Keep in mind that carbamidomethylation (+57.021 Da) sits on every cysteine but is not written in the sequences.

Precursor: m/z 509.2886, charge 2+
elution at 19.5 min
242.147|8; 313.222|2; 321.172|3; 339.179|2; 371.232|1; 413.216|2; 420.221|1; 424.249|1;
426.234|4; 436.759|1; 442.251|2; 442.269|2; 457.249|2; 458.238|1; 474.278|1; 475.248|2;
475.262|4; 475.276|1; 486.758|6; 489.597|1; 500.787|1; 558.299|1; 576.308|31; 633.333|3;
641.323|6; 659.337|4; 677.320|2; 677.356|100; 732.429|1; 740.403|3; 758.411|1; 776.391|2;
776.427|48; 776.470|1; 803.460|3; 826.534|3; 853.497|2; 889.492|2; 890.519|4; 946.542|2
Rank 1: AGLVTTNSVR
Confidence: 99%
Next best: none
Modifications: none
Molecular formula: C42H76N14O15
Calculated monoisotopic mass: 1016.5615 Da
Precursor error: +1.2 ppm
Matched intensity: 78%
Bonds covered: 5 of 9
Source protein: site-specific DNA-methyltransferase (adenine-specific) (CCNA_00869, A0A0H3C6H9)
Location: 579-588
Taxon: Caulobacter vibrioides
Neutral mass: 1016.563 Da
Order not shown by the fragments: G2-L3, N7-R10
Interpreted peaks: 677.36 y6, 776.43 y7, 576.31 y5, 242.15 b3, 475.26 y4, 659.34 y6-H2O, 442.27 b5, 457.25 y4-H2O, 339.18 y6^2, 946.54 y9, 758.41 y7-H2O, 371.23 internal GLVT, 458.24 y4-NH3, 424.25 b5-H2O, 558.30 y5-H2O

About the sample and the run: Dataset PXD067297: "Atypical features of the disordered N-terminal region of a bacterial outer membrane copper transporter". This one is from Caulobacter vibrioides NA1000. Sample details: strain: NA1000; medium: PYE. Digest: trypsin. Run on timsTOF Pro.